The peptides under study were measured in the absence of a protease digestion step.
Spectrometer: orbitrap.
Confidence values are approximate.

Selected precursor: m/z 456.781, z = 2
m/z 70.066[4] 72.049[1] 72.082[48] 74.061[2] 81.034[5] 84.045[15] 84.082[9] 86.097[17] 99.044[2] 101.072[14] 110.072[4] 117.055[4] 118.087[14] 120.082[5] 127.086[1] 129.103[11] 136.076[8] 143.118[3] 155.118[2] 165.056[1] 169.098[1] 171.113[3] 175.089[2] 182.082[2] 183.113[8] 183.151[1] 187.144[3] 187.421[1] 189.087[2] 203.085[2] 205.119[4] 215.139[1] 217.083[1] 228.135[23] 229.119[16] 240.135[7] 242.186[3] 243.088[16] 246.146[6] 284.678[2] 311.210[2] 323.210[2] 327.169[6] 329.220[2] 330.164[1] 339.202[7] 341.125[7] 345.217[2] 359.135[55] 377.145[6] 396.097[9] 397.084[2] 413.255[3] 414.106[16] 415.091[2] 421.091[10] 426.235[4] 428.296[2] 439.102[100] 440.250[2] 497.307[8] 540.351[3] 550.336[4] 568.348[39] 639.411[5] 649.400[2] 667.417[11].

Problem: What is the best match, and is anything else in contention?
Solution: KLSPAAVQV
Conf.: 0.99

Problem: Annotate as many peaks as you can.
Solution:
Imm-P	70.066
Imm-V	72.082
Imm-Q-NH3	84.045
Imm-K-NH3	84.082
Imm-L/I	86.097
Imm-Q	101.072
y1	118.087
y2-H2O	228.135
y2-NH3	229.119
internal PAA	240.135
b2	242.186
y2	246.146
b6 2+	284.678
b3-H2O	311.210
internal SPAA	327.169
b3	329.220
internal PAAV	339.202
y3	345.217
b5	497.307
a6	540.351
b6-H2O	550.336
b6	568.348
b7	667.417

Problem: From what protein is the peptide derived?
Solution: Protein FAM222A (FAM222A, Q5U5X8), residues 135 to 143.